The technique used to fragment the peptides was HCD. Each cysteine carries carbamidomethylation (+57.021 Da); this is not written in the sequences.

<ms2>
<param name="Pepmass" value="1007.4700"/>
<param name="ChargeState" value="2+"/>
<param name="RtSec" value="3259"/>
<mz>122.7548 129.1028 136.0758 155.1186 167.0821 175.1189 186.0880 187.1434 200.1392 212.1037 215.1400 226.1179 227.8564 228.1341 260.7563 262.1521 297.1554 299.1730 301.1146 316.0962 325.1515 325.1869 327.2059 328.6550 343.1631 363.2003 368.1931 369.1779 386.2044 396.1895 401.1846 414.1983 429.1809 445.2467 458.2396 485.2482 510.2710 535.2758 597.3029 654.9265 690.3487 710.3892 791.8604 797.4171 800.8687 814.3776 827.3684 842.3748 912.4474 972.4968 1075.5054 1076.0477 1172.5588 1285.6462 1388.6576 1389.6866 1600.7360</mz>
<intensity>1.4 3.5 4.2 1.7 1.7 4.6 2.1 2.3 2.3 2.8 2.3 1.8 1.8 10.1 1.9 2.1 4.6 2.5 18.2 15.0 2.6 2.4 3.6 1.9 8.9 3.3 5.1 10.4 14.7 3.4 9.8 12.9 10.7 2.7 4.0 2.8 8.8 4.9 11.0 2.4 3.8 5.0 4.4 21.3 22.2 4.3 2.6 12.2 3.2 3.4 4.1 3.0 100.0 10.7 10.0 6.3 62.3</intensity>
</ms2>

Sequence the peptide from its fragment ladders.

The neutral mass is 2012.925 Da for the 2+ precursor at m/z 1007.4700.

y series from the C-terminal end, starting value H2O + H+ (19.018):
y1 175.1189: +156.1011 = R
y2 262.1521: +87.0332 = S
y3 363.2003: +101.0482 = T
y4 510.2710: +147.0707 = F
y5 597.3029: +87.0319 = S
y6 710.3892: +113.0863 = L/I
y7 797.4171: +87.0279 = S
y8 912.4474: +115.0303 = D
y9 1075.5054: +163.0580 = Y
y10 1172.5588: +97.0534 = P
y11 1285.6462: +113.0874 = L/I
Gap between the last y ion and the whole peptide (MH+): 728.29 = unidentified residues

Combined: {728.29}LPYDSLSFTSR. These steps give only the mass of each gap. Mass does not tell L from I, so L stands for either.

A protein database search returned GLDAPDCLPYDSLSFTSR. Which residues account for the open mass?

728.29: GLDAPDC[Carbamidomethyl], 728.280 by calculation
The whole peptide comes to 2012.915 Da, against 2012.925 measured.

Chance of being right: 99%
Assigned peaks:
ion	m/z
imm(Y)	136.08
y1	175.12
y2	262.15
y3	363.20
y4	510.27
y5	597.30
y6	710.39
y7	797.42
a8	814.38
b8	842.37
y8	912.45
y9	1075.51
y10	1172.56
y11	1285.65